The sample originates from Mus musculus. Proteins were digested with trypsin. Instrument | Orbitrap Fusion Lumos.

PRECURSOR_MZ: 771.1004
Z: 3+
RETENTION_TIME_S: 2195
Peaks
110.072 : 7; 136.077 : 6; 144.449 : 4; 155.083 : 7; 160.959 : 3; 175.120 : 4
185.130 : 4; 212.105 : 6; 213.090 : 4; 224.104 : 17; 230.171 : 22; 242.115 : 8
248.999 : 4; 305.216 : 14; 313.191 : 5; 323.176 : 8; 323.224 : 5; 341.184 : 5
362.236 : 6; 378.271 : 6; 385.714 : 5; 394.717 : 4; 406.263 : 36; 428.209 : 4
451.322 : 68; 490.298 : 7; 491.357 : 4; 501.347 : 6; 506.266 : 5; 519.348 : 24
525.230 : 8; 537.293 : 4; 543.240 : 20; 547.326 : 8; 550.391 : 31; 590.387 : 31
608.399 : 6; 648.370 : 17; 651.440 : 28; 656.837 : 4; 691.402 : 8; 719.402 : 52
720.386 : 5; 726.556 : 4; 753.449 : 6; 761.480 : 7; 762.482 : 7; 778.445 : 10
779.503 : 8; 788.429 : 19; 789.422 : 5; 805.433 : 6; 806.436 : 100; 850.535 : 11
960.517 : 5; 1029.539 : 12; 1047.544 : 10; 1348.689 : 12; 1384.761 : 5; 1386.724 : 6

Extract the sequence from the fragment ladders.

Precursor neutral mass is 2310.279 Da (m/z 771.1004, charge state 3+).

With water plus a proton (19.018) as the starting point, the y ladder from the C-terminus reads:
y1 451.322: +432.304 = K(+304.21)
y2 550.391: +99.069 = V
y3 651.440: +101.049 = T
y4 779.503: +128.063 = Q
y5 850.535: +71.032 = A
How far from the last y ion to MH+? 1460.75 = an open gap

b series, reading in from the N-terminus, initial value a proton (1.007):
b1 362.236: +361.229 = G with the terminal +304.21
b2 490.298: +128.062 = Q
b3 547.326: +57.028 = G
b4 648.370: +101.044 = T
b5 719.402: +71.032 = A
b6 806.436: +87.034 = S
b8 960.517: +154.081 = a gap, perhaps G + P
b9 1047.544: +87.027 = S
b? 1348.689: +301.145 = an open gap

b 1348.689 plus y 850.535 differs from the neutral mass plus two protons by 113.07 = L/I

Partial sequence: [TMTpro]-GQGTAS<gap 154.081>S<gap 301.145>LAQTVK[TMTpro]. L = Leu or Ile.

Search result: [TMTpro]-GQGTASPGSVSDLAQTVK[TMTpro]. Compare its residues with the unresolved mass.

PG weighs 154.074, for the gap of 154.081.
VSD weighs 301.127, for the gap of 301.145.
The peptide's calculated mass is 2310.268 Da.

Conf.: 99%
Annotation: PG internal (155.083), LA internal (185.130), SPG-H2O internal (224.104), SPG internal (242.115), whole tag (305.216), LAQ internal (313.191), PGSV internal (341.184), b(1) (362.236), y(1) (451.322), b(2) (490.298), b(3) (547.326), y(2) (550.391), b(4) (648.370), y(3) (651.440), b(5) (719.402), y(4)-H2O (761.480), y(4)-NH3 (762.482), a(6) (778.445), y(4) (779.503), b(6)-H2O (788.429), b(6)-NH3 (789.422), b(6) (806.436), y(5) (850.535), b(8) (960.517), b(9)-H2O (1029.539), b(9) (1047.544), b(12) (1348.689)